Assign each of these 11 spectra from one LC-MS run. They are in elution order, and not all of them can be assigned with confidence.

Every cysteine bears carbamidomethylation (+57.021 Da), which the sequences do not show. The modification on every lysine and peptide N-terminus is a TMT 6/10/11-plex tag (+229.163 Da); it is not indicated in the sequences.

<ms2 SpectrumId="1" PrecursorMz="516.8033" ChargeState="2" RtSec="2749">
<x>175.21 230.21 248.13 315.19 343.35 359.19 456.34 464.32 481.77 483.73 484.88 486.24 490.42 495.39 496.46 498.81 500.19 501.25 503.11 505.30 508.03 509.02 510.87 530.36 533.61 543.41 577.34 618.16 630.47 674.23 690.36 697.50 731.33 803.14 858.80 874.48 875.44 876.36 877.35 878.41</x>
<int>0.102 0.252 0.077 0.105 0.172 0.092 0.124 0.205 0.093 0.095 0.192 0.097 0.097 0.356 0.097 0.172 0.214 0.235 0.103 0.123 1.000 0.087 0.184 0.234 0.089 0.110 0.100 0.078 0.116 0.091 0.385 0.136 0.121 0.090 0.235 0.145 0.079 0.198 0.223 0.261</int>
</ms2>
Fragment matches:
175.21,y1 +R
490.42,y4 +SNN
577.34,y5 +S
690.36,y6 +I
343.35,b1 +I
456.34,b2 +I
543.41,b3 +S
630.47,b4 +S
508.03,parent-H2O 2+
Top candidate: IISSNNR, fair
Measured neutral mass: 1031.592 Da

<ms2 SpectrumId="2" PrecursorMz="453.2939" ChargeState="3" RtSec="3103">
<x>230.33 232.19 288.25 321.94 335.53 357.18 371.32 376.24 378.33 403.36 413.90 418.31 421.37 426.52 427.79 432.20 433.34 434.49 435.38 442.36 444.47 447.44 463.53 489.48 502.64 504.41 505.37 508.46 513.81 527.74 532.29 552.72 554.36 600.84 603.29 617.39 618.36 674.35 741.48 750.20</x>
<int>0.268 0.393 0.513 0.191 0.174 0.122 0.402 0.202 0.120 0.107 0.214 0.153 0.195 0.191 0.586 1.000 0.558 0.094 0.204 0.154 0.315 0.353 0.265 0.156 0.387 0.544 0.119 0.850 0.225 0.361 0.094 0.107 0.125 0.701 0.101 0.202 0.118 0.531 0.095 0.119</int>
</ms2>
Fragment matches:
376.24,y1 +K
504.41,y3 +AG
617.39,y4 +L
741.48,b5
371.32,b5 2+
427.79,b6 2+ +L
463.53,b7 2+ +A
554.36,b3-NH3
447.44,parent-H2O 3+
505.37,y3 iso1
Top candidate: RANVALAGK, fair
Measured neutral mass: 1356.860 Da

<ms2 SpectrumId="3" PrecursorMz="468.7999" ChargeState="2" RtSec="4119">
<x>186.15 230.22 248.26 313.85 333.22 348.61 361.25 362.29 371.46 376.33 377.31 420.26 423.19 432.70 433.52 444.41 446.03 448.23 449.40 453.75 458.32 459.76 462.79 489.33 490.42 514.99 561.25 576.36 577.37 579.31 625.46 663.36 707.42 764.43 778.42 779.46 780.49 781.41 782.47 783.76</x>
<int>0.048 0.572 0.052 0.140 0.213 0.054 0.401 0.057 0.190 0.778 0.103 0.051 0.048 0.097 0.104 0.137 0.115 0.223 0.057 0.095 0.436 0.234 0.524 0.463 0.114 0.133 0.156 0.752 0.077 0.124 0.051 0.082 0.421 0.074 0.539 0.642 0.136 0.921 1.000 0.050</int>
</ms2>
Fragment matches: nothing assigned
Top candidate: no peptide assigned
Measured neutral mass: 935.585 Da

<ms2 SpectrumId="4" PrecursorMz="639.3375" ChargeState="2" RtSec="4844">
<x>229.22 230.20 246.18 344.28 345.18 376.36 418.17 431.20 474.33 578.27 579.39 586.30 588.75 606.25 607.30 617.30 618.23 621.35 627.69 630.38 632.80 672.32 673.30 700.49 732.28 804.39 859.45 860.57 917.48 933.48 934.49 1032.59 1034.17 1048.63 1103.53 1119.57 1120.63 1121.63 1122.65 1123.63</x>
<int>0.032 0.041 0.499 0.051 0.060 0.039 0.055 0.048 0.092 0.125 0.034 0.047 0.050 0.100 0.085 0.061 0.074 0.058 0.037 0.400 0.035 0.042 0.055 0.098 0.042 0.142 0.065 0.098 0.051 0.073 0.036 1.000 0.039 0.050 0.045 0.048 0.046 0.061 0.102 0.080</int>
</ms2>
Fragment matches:
246.18,y2 +AR
474.33,y4 +LD
700.49,y6 +PE
344.28,b1 +N
431.20,b2 +S
578.27,b3 +F
804.39,b5 +PE
1032.59,b7 +LD
1103.53,b8 +A
586.30,y5-NH3
630.38,parent-H2O 2+
579.39,b3 iso1
Top candidate: NSFPELDAR, good
Calculated mass: 1276.6615 Da | Explained intensity: 61% | From protein: CYTH domain-containing protein (PAPYR_7448, A0ABQ8UD12) | Taxon: Paratrimastix pyriformis | Measured neutral mass: 1276.660 Da | Order not fixed by the main ion series: P4-E5, L6-D7

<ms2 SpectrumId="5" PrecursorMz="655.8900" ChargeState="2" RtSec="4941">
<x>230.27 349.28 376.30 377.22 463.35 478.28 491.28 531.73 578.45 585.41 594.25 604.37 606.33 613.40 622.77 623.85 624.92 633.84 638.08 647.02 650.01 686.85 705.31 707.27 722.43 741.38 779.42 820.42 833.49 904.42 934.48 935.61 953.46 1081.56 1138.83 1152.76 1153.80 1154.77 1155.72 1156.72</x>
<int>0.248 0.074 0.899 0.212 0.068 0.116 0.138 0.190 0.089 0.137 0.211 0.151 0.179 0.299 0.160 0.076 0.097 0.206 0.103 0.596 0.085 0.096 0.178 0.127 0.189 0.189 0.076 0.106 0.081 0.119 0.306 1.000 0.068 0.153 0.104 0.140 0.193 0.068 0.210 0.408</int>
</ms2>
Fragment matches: nothing assigned
Top candidate: unidentified
Measured neutral mass: 1309.765 Da

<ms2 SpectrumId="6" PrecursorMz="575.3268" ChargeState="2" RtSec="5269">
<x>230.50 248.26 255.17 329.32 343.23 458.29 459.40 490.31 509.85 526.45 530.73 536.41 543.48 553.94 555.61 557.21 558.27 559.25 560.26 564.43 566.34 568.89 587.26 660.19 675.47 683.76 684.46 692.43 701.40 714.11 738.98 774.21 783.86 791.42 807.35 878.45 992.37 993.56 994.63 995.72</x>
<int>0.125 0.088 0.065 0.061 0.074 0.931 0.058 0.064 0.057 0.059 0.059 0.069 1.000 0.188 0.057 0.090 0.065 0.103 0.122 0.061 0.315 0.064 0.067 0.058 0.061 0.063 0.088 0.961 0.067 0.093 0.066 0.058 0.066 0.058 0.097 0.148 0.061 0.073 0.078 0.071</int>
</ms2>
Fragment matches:
458.29,y4
807.35,y7 +FSD
343.23,b1 +L
490.31,b2 +F
692.43,b4 +SD
791.42,b5 +V
878.45,b6 +S
255.17,y2-NH3
559.25,b3-H2O
566.34,parent-H2O 2+
459.40,y4 iso1
Top candidate: LFSDVSPR, fair
Measured neutral mass: 1148.639 Da

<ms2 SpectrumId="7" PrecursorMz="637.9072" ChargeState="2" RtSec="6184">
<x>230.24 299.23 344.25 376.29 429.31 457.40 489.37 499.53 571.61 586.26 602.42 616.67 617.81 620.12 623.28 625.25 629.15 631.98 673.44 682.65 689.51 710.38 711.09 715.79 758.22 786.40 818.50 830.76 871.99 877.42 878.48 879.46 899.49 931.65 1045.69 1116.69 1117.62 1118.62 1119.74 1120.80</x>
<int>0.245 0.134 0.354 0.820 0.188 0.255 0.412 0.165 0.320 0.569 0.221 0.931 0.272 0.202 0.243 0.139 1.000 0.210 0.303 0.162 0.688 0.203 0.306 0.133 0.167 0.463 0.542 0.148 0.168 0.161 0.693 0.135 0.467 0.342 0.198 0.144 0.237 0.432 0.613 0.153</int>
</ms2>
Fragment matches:
376.29,y1 +K
489.37,y2 +I
602.42,y3 +L
689.51,y4 +S
818.50,y5 +E
931.65,y6 +L
344.25,b1 +N
457.40,b2 +L
586.26,b3 +E
673.44,b4 +S
786.40,b5 +L
899.49,b6 +I
429.31,a2
629.15,parent-H2O 2+
Top candidate: NLESLIK, good
Calculated mass: 1273.8011 Da | Explained intensity: 49% | From protein: Cobalamin synthesis protein P47K (PAPYR_6463, A0ABQ8UME8) | Taxon: Paratrimastix pyriformis | Measured neutral mass: 1273.800 Da | Order not fixed by the main ion series: none

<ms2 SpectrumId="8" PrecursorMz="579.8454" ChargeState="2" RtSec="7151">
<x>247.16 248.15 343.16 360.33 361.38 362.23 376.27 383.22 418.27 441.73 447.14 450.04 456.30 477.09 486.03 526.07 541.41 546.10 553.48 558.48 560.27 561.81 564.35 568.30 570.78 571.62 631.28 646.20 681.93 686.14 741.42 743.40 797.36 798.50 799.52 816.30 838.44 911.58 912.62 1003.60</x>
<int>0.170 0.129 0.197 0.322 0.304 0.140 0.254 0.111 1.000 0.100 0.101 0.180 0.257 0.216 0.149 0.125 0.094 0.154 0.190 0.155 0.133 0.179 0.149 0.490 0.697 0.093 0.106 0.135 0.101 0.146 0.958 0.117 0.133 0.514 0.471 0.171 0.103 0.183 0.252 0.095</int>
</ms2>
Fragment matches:
418.27,y3 +GWR
646.20,y5 +LD
816.30,y7 +LG
456.30,b2 +IL
741.42,b5 +GLD
798.50,b6 +G
343.16,b1 or y2-H2O
570.78,parent-H2O 2+
Top candidate: ILGLDGWR, tentative
Measured neutral mass: 1157.676 Da

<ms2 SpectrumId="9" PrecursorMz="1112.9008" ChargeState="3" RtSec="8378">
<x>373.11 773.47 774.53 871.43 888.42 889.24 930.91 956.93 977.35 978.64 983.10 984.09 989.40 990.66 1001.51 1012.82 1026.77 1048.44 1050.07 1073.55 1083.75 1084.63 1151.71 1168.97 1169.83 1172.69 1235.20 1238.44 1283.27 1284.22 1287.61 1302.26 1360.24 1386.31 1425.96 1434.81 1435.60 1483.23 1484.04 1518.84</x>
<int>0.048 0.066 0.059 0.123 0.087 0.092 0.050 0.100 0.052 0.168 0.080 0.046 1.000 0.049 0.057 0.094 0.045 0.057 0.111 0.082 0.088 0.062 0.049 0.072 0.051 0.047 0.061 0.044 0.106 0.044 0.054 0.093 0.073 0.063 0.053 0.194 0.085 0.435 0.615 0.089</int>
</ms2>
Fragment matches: nothing assigned
Top candidate: unidentified
Measured neutral mass: 3335.681 Da

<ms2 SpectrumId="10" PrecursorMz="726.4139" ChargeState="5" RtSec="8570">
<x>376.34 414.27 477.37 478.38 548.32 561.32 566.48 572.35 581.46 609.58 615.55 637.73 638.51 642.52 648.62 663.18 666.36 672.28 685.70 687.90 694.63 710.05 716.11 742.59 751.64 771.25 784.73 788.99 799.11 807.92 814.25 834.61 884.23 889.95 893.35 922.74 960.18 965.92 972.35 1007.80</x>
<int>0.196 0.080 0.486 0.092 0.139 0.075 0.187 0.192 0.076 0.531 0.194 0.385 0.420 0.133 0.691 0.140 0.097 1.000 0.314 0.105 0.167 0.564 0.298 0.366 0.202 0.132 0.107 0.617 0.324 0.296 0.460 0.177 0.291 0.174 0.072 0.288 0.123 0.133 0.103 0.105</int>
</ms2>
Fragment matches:
376.34,y1 +K
477.37,y2 +T
548.32,y3 +A
694.63,y10 2+
751.64,y11 2+ +N
893.35,y14 2+ +VAL
922.74,b14 2+
972.35,b15 2+ +V
1007.80,b16 2+ +A
884.23,y14-H2O 2+
807.92,b12 2+ or y12 2+
478.38,y2 iso1
Top candidate: KVLAAYGLPGGQTEVALNPEQAVEWATK, good
Calculated mass: 3627.0281 Da | Explained intensity: 23% | From protein: Acetyl-CoA synthetase (PAPYR_1269, A0ABQ8UX06) | Taxon: Paratrimastix pyriformis | Measured neutral mass: 3627.033 Da | Order not fixed by the main ion series: K1-E14, P19-W25

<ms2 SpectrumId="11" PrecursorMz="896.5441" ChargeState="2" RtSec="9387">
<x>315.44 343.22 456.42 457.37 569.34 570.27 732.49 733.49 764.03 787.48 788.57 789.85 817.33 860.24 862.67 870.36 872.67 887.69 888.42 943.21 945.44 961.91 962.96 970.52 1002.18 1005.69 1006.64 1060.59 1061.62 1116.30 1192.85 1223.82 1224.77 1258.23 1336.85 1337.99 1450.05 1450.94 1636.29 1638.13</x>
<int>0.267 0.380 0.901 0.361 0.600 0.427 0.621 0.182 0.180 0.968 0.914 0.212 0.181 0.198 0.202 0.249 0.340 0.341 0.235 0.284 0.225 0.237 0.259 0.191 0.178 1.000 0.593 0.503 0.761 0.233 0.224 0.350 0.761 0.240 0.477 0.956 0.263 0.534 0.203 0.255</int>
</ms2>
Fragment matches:
787.48,y7
1060.59,y10 +GTD
1223.82,y11 +Y
1336.85,y12 +L
1450.05,y13 +I
343.22,b1 +L
456.42,b2 +I
569.34,b3 +L
732.49,b4 +Y
1005.69,b7 +GTD
872.67,b6-H2O
315.44,a1
862.67,a6
887.69,parent-H2O 2+
888.42,parent-NH3 2+
457.37,b2 iso1
733.49,b4 iso1
1006.64,b7 iso1
Top candidate: LILYGTDLSLLSVR, good
Calculated mass: 1791.0709 Da | Explained intensity: 52% | From protein: Conserved oligomeric Golgi complex subunit 4 (PAPYR_4903, A0ABQ8UP54) | Taxon: Paratrimastix pyriformis | Measured neutral mass: 1791.074 Da | Order not fixed by the main ion series: G5-D7, L8-R14

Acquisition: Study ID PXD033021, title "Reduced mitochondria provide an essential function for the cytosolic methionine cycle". The sample was obtained from Paratrimastix pyriformis. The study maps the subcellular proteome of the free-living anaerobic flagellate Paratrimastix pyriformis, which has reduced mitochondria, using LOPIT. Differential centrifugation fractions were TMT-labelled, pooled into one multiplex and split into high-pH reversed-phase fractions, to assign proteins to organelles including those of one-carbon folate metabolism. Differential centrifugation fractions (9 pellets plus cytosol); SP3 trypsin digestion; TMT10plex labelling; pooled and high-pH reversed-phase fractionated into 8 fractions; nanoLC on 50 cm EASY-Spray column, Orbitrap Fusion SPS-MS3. Conditions of this sample: material: cells; tmt channels: differential centrifugation subcellular fractions (LOPIT). Digestion: trypsin. The peptide ions were fragmented by CID; the mass spectrometer was Orbitrap Fusion. Expect fragment mass errors of up to 0.5 m/z.